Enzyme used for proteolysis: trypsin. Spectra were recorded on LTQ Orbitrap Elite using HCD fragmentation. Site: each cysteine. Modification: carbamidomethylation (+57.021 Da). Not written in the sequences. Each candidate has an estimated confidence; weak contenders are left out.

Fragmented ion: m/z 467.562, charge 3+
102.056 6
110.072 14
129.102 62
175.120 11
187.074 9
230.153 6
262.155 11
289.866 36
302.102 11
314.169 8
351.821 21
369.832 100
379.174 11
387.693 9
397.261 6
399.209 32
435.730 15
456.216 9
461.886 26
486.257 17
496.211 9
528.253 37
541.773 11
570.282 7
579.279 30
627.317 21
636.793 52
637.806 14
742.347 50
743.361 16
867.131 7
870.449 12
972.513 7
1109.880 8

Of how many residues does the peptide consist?
Peptide length = 12 residues.

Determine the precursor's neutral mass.
It is 1399.664 Da, since (m/z − 1.00728) × 3 gives that value.

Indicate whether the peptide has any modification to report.
The answer is no.

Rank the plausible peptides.
KDGETKDVEHSR
ID confidence: 99%

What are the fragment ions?
636.793	y(11)^2+
742.347	y(6)
528.253	y(4)
399.209	y(3)
579.279	y(10)^2+
461.886	precursor-NH3^3+
627.317	y(5)
486.257	y(8)^2+
435.730	y(7)^2+
110.072	immonium H
870.449	y(7)
302.102	int DGE
262.155	y(2)
175.120	y(1)
379.174	b(7)-NH3^2+
541.773	y(9)-H2O^2+
187.074	int GE
387.693	b(7)^2+
314.169	y(5)^2+
570.282	y(10)-H2O^2+
230.153	int TK
102.056	immonium E

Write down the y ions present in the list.
y1, y2, y3, y4, y5, y6, y7, y8, y10 and y11.

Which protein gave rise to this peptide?
Serine protease FAM111B (FAM111B, Q6SJ93), residues 310 to 321.

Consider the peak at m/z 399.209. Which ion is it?
m/z 399.209 is identified as y(3), representing the last 3 residues (HSR), charge 1+.